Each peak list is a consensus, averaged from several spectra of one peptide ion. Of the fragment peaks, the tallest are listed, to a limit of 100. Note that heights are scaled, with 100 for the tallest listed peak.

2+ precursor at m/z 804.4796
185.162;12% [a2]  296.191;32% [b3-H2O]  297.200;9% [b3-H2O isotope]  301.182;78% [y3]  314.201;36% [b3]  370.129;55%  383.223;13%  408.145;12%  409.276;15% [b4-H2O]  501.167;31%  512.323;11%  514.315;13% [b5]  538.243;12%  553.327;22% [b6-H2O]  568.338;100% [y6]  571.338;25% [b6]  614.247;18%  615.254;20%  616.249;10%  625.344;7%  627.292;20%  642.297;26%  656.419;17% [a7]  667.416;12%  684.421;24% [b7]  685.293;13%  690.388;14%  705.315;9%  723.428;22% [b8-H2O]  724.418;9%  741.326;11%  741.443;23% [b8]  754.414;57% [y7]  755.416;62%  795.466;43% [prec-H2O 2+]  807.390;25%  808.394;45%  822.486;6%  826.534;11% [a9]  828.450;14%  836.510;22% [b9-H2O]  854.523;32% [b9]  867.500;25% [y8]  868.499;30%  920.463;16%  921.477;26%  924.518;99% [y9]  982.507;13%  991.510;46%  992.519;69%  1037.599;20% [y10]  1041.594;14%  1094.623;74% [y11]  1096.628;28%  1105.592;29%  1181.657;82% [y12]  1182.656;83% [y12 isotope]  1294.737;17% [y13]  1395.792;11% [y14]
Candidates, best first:
#1 VLTLSGLGLWGPLPGK (confidence 0.99)
Molecular formula: C77H126N18O19
Calculated mass: 1606.9447 Da
Intensity explained: 58%
Backbone bonds with an ion: 10 of 15
Stretches of unproven order: V1-L2, G11-L13, P14-K16

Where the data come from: Taxonomy: Zea mays. The fragmentation method was CID.